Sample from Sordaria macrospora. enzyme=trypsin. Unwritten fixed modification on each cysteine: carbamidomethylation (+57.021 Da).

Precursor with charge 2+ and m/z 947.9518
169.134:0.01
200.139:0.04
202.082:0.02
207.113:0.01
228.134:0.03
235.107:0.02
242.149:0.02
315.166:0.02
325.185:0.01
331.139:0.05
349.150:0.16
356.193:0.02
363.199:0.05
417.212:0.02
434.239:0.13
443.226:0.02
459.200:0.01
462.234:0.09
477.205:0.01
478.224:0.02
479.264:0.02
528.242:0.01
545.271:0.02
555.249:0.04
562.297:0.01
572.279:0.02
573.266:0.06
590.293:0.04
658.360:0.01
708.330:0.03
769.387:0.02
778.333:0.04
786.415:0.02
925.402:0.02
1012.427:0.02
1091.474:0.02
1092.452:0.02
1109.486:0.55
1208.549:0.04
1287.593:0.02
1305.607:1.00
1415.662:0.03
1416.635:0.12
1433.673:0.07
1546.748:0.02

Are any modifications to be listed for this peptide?
No, none to report.

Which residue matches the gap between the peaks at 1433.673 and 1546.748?
The gap is 113.075, which matches leucine or isoleucine (L/I), residue mass 113.084.

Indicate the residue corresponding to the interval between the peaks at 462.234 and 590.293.
The two peaks differ by 128.059; this matches glutamine (Q), residue mass 128.059.

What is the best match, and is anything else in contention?
FSNIQPVPSFGNEDSTR
Confidence: secure

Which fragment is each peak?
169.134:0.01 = unassigned
200.139:0.04 = NI-CO internal
202.082:0.02 = SN internal
207.113:0.01 = a2
228.134:0.03 = NI internal
235.107:0.02 = b2
242.149:0.02 = IQ internal
315.166:0.02 = SNI internal
325.185:0.01 = QPV internal
331.139:0.05 = b3-H2O
349.150:0.16 = b3
356.193:0.02 = NIQ internal
363.199:0.05 = y3
417.212:0.02 = unassigned
434.239:0.13 = a4
443.226:0.02 = SNIQ internal
459.200:0.01 = unassigned
462.234:0.09 = b4
477.205:0.01 = unassigned
478.224:0.02 = y4
479.264:0.02 = unassigned
528.242:0.01 = unassigned
545.271:0.02 = unassigned
555.249:0.04 = y10++
562.297:0.01 = a5
572.279:0.02 = b5-H2O
573.266:0.06 = b5-NH3
590.293:0.04 = b5
658.360:0.01 = unassigned
708.330:0.03 = y13-H2O++
769.387:0.02 = b7-NH3
778.333:0.04 = y7
786.415:0.02 = b7
925.402:0.02 = y8
1012.427:0.02 = y9
1091.474:0.02 = y10-H2O
1092.452:0.02 = y10-NH3
1109.486:0.55 = y10
1208.549:0.04 = y11
1287.593:0.02 = y12-H2O
1305.607:1.00 = y12
1415.662:0.03 = y13-H2O
1416.635:0.12 = y13-NH3
1433.673:0.07 = y13
1546.748:0.02 = y14

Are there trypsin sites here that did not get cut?
Count: 0.

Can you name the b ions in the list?
b2, b3, b4, b5 and b7.

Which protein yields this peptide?
J domain-containing protein (SMACR_01211, A0A8S8ZQ27), residues 203 to 219.

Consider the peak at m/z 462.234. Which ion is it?
m/z 462.234 is b4: the first 4 residues (FSNI), charge 1+.